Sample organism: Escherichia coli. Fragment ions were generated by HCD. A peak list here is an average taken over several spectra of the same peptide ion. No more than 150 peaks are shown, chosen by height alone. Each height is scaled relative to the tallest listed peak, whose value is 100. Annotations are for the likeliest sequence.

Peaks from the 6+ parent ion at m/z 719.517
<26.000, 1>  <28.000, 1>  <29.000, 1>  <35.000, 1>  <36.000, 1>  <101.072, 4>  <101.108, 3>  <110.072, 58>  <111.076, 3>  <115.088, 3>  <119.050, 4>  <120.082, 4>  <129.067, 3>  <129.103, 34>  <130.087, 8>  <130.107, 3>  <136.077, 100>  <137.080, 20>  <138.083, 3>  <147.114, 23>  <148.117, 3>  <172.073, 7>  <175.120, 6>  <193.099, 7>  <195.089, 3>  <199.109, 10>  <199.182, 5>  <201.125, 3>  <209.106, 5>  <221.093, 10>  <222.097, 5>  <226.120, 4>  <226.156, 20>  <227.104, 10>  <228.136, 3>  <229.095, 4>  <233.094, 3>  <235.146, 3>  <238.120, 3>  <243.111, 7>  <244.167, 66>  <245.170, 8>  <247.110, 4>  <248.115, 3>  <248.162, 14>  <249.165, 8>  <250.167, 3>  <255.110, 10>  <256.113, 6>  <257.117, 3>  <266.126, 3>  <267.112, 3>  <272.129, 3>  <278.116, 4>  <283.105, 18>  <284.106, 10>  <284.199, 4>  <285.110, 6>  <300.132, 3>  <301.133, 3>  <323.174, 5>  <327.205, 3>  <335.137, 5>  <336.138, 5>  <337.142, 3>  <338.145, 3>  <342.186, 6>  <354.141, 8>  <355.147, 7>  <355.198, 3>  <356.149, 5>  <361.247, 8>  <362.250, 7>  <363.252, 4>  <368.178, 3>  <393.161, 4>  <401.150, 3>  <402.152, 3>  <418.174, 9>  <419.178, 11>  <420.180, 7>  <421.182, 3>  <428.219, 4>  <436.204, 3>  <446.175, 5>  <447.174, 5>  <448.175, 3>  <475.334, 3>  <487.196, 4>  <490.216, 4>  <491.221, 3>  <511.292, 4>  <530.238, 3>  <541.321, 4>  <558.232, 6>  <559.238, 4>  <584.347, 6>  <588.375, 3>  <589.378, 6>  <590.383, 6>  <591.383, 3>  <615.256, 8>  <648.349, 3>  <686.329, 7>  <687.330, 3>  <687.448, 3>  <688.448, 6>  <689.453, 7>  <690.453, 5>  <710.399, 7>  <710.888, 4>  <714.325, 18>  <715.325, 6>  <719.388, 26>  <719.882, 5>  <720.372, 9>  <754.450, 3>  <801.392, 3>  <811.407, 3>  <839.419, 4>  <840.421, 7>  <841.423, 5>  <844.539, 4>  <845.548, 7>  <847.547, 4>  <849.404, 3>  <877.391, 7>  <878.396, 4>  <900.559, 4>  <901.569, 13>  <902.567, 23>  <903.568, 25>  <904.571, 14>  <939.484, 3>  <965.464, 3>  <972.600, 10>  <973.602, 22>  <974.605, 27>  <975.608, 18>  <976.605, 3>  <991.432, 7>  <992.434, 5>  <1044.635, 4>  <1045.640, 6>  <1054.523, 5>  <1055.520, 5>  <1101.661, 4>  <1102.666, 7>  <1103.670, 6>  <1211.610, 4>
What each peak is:
* 147.114 = y1 +K
* 244.167 = y2 +P
* 584.347 = y5 +PKD
* 754.450 = y7 +GL
* 221.093 = b2 +GY
* 487.196 = b4 +EH
* 558.232 = b5 +A
* 615.256 = b6 +G
* 714.325 = b7 +V
* 877.391 = b8 +Y
* 991.432 = b9 +N
* 129.103 = y1-H2O
* 130.087 = y1-NH3
* 226.156 = y2-H2O
* 235.146 = y4-H2O++
* 193.099 = a2
* 530.238 = a5
* 686.329 = a7
* 849.404 = a8
* 228.136 = internal AGV
* 266.126 = internal HAG
* 338.145 = internal EHA
* 368.178 = internal HVM
* 101.072 = Imm-Q
* 101.108 = Imm-K
* 110.072 = Imm-H
* 136.077 = Imm-Y
* 111.076 = Imm-H 13C
* 130.107 = y1-H2O 13C
* 137.080 = Imm-Y 13C
* 138.083 = Imm-Y 13C2
* 148.117 = y1 13C
* 245.170 = y2 13C
* 559.238 = b5 13C
* 687.330 = a7 13C
* 715.325 = b7 13C
* 878.396 = b8 13C
* 992.434 = b9 13C
Likeliest peptide: GYEHAGVYNPEGVGGTHVMYVLHHADQPELYHGLPKDPK (probable)
Chemical formula: C195H283N53O57S
Calculated monoisotopic mass: 4311.0596 Da
Protein: Formate dehydrogenase, nitrate-inducible, iron-sulfur subunit (fdnH, P0AAJ3)
Location: 207-245
Protein's organism: Escherichia coli
Order taken from the database: G1-Y2, E3-H4, P10-H32, G33-L34, P35-D37